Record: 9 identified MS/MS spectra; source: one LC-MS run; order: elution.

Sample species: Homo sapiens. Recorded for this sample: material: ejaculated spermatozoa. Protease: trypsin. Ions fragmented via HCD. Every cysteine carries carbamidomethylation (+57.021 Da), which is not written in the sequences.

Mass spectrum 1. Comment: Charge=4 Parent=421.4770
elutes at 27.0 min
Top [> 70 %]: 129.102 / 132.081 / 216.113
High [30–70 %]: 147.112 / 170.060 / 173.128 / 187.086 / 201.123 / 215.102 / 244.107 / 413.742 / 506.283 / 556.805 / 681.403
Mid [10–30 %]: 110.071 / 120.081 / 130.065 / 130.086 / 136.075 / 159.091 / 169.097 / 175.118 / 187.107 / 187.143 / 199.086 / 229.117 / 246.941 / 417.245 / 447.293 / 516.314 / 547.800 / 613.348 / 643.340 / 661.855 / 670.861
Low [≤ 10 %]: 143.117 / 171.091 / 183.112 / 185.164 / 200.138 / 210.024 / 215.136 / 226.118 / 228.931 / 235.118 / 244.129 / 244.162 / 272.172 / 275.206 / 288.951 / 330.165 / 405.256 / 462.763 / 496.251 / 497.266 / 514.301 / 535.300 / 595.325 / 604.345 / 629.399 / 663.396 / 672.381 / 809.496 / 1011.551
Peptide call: GWVDLTSDKPHTAKK
Est. probability: 99%
Next best: none
Theoretical neutral mass: 1681.8788 Da
Precursor mass error: +0.1 ppm
Protein: Tetratricopeptide repeat protein 21A (TTC21A, Q8NDW8)
Protein's organism: Homo sapiens
Order not fixed by the main ion series: G1-W2, P10-H11, T12-A13
What each peak is: 110.07 -> Imm-H, 129.10 -> y1-H2O, 130.09 -> y1-NH3, 147.11 -> y1, 159.09 -> Imm-W, 216.11 -> a2, 244.11 -> b2, 275.21 -> y2, 330.17 -> int. DLT, 405.26 -> y7²⁺, 447.29 -> y4, 462.76 -> y8²⁺, 506.28 -> y9²⁺, 535.30 -> int. PHTAK, 547.80 -> y10-H2O²⁺, 556.81 -> y10²⁺, 604.35 -> y11-H2O²⁺, 613.35 -> y11²⁺, 661.86 -> y12-H2O²⁺, 663.40 -> y6-H2O, 670.86 -> y12²⁺, 681.40 -> y6, 809.50 -> y7, 1011.55 -> y9

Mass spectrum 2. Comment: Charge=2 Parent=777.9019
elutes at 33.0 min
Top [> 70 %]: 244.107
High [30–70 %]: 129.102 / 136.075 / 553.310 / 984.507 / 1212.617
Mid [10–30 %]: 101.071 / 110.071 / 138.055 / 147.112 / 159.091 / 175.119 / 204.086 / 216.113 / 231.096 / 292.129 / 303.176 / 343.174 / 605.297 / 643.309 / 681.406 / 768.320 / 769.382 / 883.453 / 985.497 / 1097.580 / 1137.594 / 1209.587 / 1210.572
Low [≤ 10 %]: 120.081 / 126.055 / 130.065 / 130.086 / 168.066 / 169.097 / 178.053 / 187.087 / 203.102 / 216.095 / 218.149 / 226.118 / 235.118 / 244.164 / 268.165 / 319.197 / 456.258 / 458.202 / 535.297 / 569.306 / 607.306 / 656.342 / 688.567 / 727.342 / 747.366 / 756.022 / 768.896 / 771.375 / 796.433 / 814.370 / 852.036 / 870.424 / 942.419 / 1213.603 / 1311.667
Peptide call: GWVDLTSDKPHTAK
Est. probability: 99%
Next best: none
Theoretical neutral mass: 1553.7838 Da
Precursor mass error: +3.5 ppm
Protein: Tetratricopeptide repeat protein 21A (TTC21A, Q8NDW8)
Protein's organism: Homo sapiens
Order not fixed by the main ion series: G1-W2
What each peak is: 110.07 -> Imm-H, 129.10 -> y1-H2O, 130.09 -> y1-NH3, 147.11 -> y1, 159.09 -> Imm-W, 216.11 -> a2, 218.15 -> y2, 235.12 -> int. PH, 244.11 -> b2, 319.20 -> y3, 343.17 -> b3, 456.26 -> y4, 458.20 -> b4, 535.30 -> y5-H2O, 553.31 -> y5, 656.34 -> y12²⁺, 681.41 -> y6, 768.90 -> parent-H2O²⁺, 769.38 -> parent-NH3²⁺, 796.43 -> y7, 883.45 -> y8, 984.51 -> y9, 1097.58 -> y10, 1212.62 -> y11, 1311.67 -> y12
Probable second peptide in the scan: GAYQPGLVQPGADQR (2+, m/z 778.90): 175.12 -> y1, 292.13 -> b3, 303.18 -> y2, 643.31 -> y6, 771.38 -> y7, 1137.59 -> y11

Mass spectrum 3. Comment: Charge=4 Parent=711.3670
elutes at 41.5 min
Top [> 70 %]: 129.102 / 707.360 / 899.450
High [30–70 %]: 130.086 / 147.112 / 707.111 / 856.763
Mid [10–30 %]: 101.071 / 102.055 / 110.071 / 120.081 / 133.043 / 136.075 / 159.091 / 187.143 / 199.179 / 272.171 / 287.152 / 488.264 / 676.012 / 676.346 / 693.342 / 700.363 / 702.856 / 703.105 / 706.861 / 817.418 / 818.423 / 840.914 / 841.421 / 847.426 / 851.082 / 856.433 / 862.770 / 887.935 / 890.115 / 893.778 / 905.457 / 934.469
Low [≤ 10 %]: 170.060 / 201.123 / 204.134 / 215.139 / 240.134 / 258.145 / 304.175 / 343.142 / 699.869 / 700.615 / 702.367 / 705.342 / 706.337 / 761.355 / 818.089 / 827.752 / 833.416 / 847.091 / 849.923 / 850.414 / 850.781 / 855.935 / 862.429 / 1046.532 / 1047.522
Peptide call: FRSPISETQVPRPENEALRESGSQK
Est. probability: 90%
Next best: none
Theoretical neutral mass: 2841.4369 Da
Precursor mass error: +0.7 ppm
Protein: MYCBP-associated protein (MYCBPAP, Q8TBZ2)
Protein's organism: Homo sapiens
Order not fixed by the main ion series: F1-R2, I5-E7, T8-Q9, V10-R12, P13-E16, A17-G22
What each peak is: 101.07 -> Imm-Q, 102.06 -> Imm-E, 120.08 -> Imm-F, 129.10 -> y1-H2O, 130.09 -> y1-NH3, 147.11 -> y1, 258.15 -> y2-NH3, 287.15 -> b2-NH3, 304.18 -> b2, 488.26 -> b4, 676.01 -> y18³⁺, 676.35 -> y18³⁺ M+1, 699.87 -> b12²⁺, 706.86 -> parent-H2O⁴⁺, 707.11 -> parent-NH3⁴⁺, 707.36 -> parent-NH3⁴⁺ M+1, 817.42 -> b7, 818.09 -> y22³⁺, 818.42 -> y22³⁺ M+1, 827.75 -> b22³⁺, 840.91 -> y15-NH3²⁺, 841.42 -> y15-NH3²⁺ M+1, 847.09 -> y23³⁺, 847.43 -> y23³⁺ M+1, 856.76 -> b23³⁺, 899.45 -> b24³⁺, 934.47 -> b16²⁺, 1046.53 -> b9

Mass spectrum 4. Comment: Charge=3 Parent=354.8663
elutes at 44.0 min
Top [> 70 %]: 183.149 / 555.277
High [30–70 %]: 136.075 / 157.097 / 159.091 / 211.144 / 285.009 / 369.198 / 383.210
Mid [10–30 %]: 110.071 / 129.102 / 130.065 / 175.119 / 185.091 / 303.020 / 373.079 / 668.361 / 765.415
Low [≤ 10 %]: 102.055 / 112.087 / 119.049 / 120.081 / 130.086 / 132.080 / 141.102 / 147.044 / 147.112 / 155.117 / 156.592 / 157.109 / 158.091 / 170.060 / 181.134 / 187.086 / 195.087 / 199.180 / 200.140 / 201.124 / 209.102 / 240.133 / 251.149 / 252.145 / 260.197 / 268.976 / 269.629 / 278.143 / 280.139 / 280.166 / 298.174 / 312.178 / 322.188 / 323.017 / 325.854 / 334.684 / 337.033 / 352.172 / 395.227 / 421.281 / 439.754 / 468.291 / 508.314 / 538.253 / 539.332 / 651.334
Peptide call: SPIPLWGHR
Est. probability: 99%
Next best: none
Theoretical neutral mass: 1061.5770 Da
Precursor mass error: +0.0 ppm
Protein: Serine/threonine-protein kinase 31 (STK31, Q9BXU1)
Protein's organism: Homo sapiens
Order not fixed by the main ion series: none
What each peak is: 110.07 -> Imm-H, 112.09 -> Imm-R-NH3, 156.59 -> y2²⁺, 157.10 -> a2, 157.11 -> y1-H2O, 158.09 -> y1-NH3, 159.09 -> Imm-W, 175.12 -> y1, 183.15 -> int. PI-CO, 185.09 -> b2, 195.09 -> int. GH, 211.14 -> int. PI, 269.63 -> y4-NH3²⁺, 278.14 -> y4²⁺, 280.17 -> b3-H2O, 298.17 -> b3, 312.18 -> y2, 325.85 -> y8³⁺, 334.68 -> y5²⁺, 352.17 -> y3-NH3, 369.20 -> y3, 383.21 -> y6²⁺, 395.23 -> b4, 421.28 -> int. PIPL, 439.75 -> y7²⁺, 508.31 -> b5, 538.25 -> y4-NH3, 555.28 -> y4, 651.33 -> y5-NH3, 668.36 -> y5, 765.42 -> y6

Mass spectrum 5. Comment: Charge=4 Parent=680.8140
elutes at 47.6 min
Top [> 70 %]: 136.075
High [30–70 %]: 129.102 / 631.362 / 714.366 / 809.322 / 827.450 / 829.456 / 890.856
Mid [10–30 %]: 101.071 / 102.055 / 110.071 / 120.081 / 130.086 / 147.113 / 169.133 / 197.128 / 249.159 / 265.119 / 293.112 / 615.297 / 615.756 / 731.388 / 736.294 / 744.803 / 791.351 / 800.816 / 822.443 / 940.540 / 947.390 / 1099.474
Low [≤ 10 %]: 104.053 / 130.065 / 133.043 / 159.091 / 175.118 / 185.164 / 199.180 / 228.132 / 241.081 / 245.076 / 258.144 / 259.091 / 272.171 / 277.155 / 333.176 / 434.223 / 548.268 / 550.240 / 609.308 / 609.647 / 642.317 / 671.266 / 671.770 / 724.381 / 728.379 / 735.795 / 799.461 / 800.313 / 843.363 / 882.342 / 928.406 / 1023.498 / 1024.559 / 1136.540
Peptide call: LKEDEVILYEEEMGNHNENTGEK
Est. probability: 99%
Next best: none
Theoretical neutral mass: 2719.2283 Da
Precursor mass error: -0.5 ppm
Protein: Polyamine-modulated factor 1-binding protein 1 (PMFBP1, Q8TBY8)
Protein's organism: Homo sapiens
Order not fixed by the main ion series: L1-E5, G14-N15, N17-E18, G21-E22
What each peak is: 102.06 -> Imm-E, 104.05 -> Imm-M, 110.07 -> Imm-H, 129.10 -> y1-H2O, 130.09 -> y1-NH3, 136.08 -> Imm-Y, 147.11 -> y1, 241.08 -> int. EE-H2O, 245.08 -> int. ED, 249.16 -> int. LY-CO, 258.14 -> y2-H2O, 259.09 -> int. EE, 265.12 -> int. YE-CO, 277.16 -> int. LY, 293.11 -> int. YE, 333.18 -> y3, 434.22 -> y4, 548.27 -> y5, 550.24 -> y10²⁺, 615.30 -> b5, 615.76 -> y11²⁺, 671.77 -> y12-NH3²⁺, 714.37 -> b6, 735.80 -> y13-H2O²⁺, 736.29 -> y13-NH3²⁺, 744.80 -> y13²⁺, 791.35 -> y7, 800.31 -> y14-H2O²⁺, 800.82 -> y14-NH3²⁺, 809.32 -> y14²⁺, 827.45 -> b7, 882.34 -> y15-NH3²⁺, 890.86 -> y15²⁺, 928.41 -> y8, 940.54 -> b8, 947.39 -> y16²⁺, 1099.47 -> y10

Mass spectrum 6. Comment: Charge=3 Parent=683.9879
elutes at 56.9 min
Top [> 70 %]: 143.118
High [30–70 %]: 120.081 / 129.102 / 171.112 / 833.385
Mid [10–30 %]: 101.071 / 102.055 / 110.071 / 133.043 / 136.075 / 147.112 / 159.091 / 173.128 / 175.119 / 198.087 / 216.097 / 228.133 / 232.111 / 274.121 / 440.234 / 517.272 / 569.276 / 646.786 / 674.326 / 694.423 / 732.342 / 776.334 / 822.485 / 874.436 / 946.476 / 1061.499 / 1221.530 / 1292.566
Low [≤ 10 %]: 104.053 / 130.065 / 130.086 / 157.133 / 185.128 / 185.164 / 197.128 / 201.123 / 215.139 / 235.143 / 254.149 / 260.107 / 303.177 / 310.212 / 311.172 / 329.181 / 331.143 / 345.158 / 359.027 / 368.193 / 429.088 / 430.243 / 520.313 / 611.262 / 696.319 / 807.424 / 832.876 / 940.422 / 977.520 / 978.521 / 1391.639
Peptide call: GLGSALCVACDLTYEHQR
Est. probability: 99%
Next best: none
Theoretical neutral mass: 2048.9408 Da
Precursor mass error: +0.5 ppm
Protein: Ankyrin repeat and MYND domain-containing protein 1 (ANKMY1, Q9P2S6)
Protein's organism: Homo sapiens
Order not fixed by the main ion series: G1-L2, S4-A5
What each peak is: 101.07 -> Imm-Q, 102.06 -> Imm-E, 110.07 -> Imm-H, 133.04 -> Imm-C(cam), 136.08 -> Imm-Y, 143.12 -> a2, 157.13 -> int. AL-CO, 171.11 -> b2, 175.12 -> y1, 185.13 -> int. AL, 197.13 -> int. LT-H2O, 198.09 -> int. GSA-H2O, 215.14 -> int. LT, 216.10 -> int. GSA, 228.13 -> b3, 232.11 -> int. CV-CO, 260.11 -> int. CV, 274.12 -> int. LC, 303.18 -> y2, 329.18 -> int. LGSA, 331.14 -> int. CVA, 345.16 -> int. ALC, 368.19 -> b5-H2O, 440.23 -> y3, 569.28 -> y4, 611.26 -> y9²⁺, 646.79 -> y10²⁺, 696.32 -> y11²⁺, 732.34 -> y5, 776.33 -> y12²⁺, 832.88 -> y13²⁺, 833.39 -> y6, 940.42 -> y16²⁺, 946.48 -> y7, 1061.50 -> y8, 1221.53 -> y9, 1292.57 -> y10, 1391.64 -> y11

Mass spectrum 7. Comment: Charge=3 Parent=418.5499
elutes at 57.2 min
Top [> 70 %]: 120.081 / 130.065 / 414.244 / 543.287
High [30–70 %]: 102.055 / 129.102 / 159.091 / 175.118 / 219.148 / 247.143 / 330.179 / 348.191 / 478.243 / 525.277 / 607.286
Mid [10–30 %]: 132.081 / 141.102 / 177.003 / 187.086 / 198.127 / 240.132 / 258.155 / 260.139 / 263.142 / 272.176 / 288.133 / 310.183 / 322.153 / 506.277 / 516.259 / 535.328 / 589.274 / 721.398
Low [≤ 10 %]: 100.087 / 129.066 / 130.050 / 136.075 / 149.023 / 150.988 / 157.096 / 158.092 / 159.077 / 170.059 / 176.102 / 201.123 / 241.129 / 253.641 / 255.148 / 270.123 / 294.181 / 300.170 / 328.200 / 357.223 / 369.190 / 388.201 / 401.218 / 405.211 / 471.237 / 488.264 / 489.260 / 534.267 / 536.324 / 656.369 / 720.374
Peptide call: FVTWIEGVM[Oxidation]R
Est. probability: 99%
Next best: none
Theoretical neutral mass: 1252.6274 Da
Precursor mass error: +0.4 ppm
Protein: Plasminogen (PLG, P00747)
Protein's organism: Homo sapiens
Order not fixed by the main ion series: F1-V2, G7-V8
What each peak is: 102.06 -> Imm-E, 120.08 -> Imm-F, 129.10 -> int. GV-CO, 157.10 -> int. GV, 158.09 -> y1-NH3, 159.09 -> Imm-W, 175.12 -> y1, 201.12 -> int. VT, 219.15 -> a2, 247.14 -> b2, 258.16 -> y2-CH4SO, 260.14 -> int. TW-CO, 270.12 -> int. TW-H2O, 272.18 -> int. WI-CO, 288.13 -> int. TW, 300.17 -> int. WI, 322.15 -> y2, 330.18 -> b3-H2O, 348.19 -> b3, 357.22 -> y3-CH4SO, 401.22 -> int. TWI, 414.24 -> y4-CH4SO, 478.24 -> y4, 506.28 -> a4, 516.26 -> b4-H2O, 534.27 -> b4, 543.29 -> y5-CH4SO, 589.27 -> y5-H2O, 607.29 -> y5, 656.37 -> y6-CH4SO, 720.37 -> y6

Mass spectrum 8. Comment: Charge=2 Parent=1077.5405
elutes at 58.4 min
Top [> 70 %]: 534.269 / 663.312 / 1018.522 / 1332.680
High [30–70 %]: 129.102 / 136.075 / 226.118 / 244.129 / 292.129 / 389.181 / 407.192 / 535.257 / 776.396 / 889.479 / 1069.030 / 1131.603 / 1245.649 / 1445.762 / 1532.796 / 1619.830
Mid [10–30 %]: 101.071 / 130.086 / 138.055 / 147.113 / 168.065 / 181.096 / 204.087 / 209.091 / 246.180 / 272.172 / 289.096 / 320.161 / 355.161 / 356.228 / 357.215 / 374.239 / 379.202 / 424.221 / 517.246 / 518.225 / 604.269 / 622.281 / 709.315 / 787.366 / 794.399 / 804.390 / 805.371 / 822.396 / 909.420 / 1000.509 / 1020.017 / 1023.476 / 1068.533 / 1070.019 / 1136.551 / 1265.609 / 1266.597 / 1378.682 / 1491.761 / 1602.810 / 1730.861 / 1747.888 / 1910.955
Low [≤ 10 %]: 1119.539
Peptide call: DKYQSSLSNIELLECQVK
Est. probability: 99%
Next best: none
Theoretical neutral mass: 2153.0674 Da
Precursor mass error: -0.5 ppm
Protein: Polyamine-modulated factor 1-binding protein 1 (PMFBP1, Q8TBY8)
Protein's organism: Homo sapiens
Order not fixed by the main ion series: none
What each peak is: 101.07 -> Imm-Q, 129.10 -> y1-H2O, 130.09 -> y1-NH3, 136.08 -> Imm-Y, 147.11 -> y1, 226.12 -> b2-H2O, 244.13 -> b2, 246.18 -> y2, 289.10 -> int. CQ, 292.13 -> int. YQ, 356.23 -> y3-H2O, 357.22 -> y3-NH3, 374.24 -> y3, 389.18 -> b3-H2O, 407.19 -> b3, 518.23 -> b4-NH3, 534.27 -> y4, 604.27 -> b5-H2O, 622.28 -> b5, 663.31 -> y5, 709.32 -> b6, 776.40 -> y6, 794.40 -> a7, 804.39 -> b7-H2O, 805.37 -> b7-NH3, 822.40 -> b7, 889.48 -> y7, 1000.51 -> y8-H2O, 1018.52 -> y8, 1020.02 -> y17²⁺, 1023.48 -> b9, 1068.53 -> parent-H2O²⁺, 1069.03 -> parent-NH3²⁺, 1119.54 -> b10-NH3, 1131.60 -> y9, 1136.55 -> b10, 1245.65 -> y10, 1265.61 -> b11, 1332.68 -> y11, 1378.68 -> b12, 1445.76 -> y12, 1491.76 -> b13, 1532.80 -> y13, 1602.81 -> b14-H2O, 1619.83 -> y14, 1730.86 -> y15-NH3, 1747.89 -> y15, 1910.96 -> y16

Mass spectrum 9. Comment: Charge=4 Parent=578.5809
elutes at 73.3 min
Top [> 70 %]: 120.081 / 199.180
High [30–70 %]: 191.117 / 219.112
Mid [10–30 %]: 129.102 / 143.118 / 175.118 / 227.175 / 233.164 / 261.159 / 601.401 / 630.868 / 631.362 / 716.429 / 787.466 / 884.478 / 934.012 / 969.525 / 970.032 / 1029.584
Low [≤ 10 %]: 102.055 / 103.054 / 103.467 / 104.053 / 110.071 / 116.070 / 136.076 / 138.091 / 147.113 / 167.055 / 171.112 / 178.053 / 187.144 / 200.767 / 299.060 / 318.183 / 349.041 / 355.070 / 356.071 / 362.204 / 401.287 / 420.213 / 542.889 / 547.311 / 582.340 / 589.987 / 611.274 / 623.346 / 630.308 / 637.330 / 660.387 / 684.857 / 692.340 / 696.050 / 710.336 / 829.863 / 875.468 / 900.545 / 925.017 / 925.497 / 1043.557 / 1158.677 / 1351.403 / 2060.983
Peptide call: IIFAVGSDHTLKEIADSLILR
Est. probability: 99%
Next best: none
Theoretical neutral mass: 2310.2947 Da
Precursor mass error: -0.1 ppm
Protein: Cilia- and flagella-associated protein 57 (CFAP57, Q96MR6)
Protein's organism: Homo sapiens
Order not fixed by the main ion series: G6-K12, S17-L18
What each peak is: 102.06 -> Imm-E, 110.07 -> Imm-H, 120.08 -> Imm-F, 143.12 -> int. AV-CO, 171.11 -> int. AV, 175.12 -> y1, 191.12 -> int. FA-CO, 199.18 -> a2, 219.11 -> int. FA, 227.18 -> b2, 233.16 -> int. IF-CO, 261.16 -> int. IF, 401.29 -> y3, 589.99 -> y16³⁺, 601.40 -> y5, 716.43 -> y6, 787.47 -> y7, 875.47 -> y16-H2O²⁺, 884.48 -> y16²⁺, 900.55 -> y8, 925.02 -> y17-H2O²⁺, 925.50 -> y17-NH3²⁺, 934.01 -> y17²⁺, 969.53 -> y18²⁺, 970.03 -> y18²⁺ M+1, 1029.58 -> y9